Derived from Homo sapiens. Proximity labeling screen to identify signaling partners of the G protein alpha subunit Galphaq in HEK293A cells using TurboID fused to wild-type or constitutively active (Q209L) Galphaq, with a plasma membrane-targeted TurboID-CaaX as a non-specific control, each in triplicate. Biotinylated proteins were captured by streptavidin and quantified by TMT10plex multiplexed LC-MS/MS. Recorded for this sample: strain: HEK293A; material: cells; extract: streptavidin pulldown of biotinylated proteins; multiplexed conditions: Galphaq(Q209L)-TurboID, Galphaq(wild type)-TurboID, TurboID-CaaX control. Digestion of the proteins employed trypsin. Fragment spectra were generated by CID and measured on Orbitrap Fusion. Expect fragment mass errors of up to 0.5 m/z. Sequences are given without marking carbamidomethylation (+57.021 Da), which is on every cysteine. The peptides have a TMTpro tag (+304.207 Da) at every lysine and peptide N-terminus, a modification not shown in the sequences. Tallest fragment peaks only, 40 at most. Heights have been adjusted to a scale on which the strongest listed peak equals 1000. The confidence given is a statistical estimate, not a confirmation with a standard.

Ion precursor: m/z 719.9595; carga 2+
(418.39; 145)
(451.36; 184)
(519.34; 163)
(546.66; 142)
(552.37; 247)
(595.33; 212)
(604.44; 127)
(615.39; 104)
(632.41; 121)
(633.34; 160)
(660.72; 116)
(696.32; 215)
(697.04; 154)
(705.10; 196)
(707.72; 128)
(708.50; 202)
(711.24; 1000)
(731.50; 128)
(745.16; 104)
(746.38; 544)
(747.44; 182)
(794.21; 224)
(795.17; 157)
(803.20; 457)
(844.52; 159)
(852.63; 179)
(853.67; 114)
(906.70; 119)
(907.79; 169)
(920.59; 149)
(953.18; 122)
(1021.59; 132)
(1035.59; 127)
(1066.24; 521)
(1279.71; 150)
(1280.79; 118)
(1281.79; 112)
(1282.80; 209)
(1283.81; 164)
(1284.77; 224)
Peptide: VDLVLSGK [99%]
PTMs: only the fixed ones; Calculated monoisotopic mass: 1437.9052 Da; Explained intensity: 31%; Backbone bonds with an ion: 6 of 7; Organism: Homo sapiens; Measured neutral mass: 1437.904 Da; Residues the ladder does not order: S6-G7
Ion assignments:
(418.39; 145) (?)
(451.36; 184) (y1)
(519.34; 163) (b2)
(546.66; 142) (?)
(552.37; 247) (?)
(595.33; 212) (y3)
(604.44; 127) (a3)
(615.39; 104) (?)
(632.41; 121) (b3)
(633.34; 160) (?)
(660.72; 116) (?)
(696.32; 215) (?)
(697.04; 154) (?)
(705.10; 196) (?)
(707.72; 128) (?)
(708.50; 202) (y4)
(711.24; 1000) (prec-H2O²⁺)
(731.50; 128) (b4)
(745.16; 104) (?)
(746.38; 544) (?)
(747.44; 182) (?)
(794.21; 224) (?)
(795.17; 157) (?)
(803.20; 457) (?)
(844.52; 159) (b5)
(852.63; 179) (?)
(853.67; 114) (?)
(906.70; 119) (?)
(907.79; 169) (?)
(920.59; 149) (y6)
(953.18; 122) (?)
(1021.59; 132) (?)
(1035.59; 127) (y7)
(1066.24; 521) (?)
(1279.71; 150) (?)
(1280.79; 118) (?)
(1281.79; 112) (?)
(1282.80; 209) (?)
(1283.81; 164) (?)
(1284.77; 224) (?)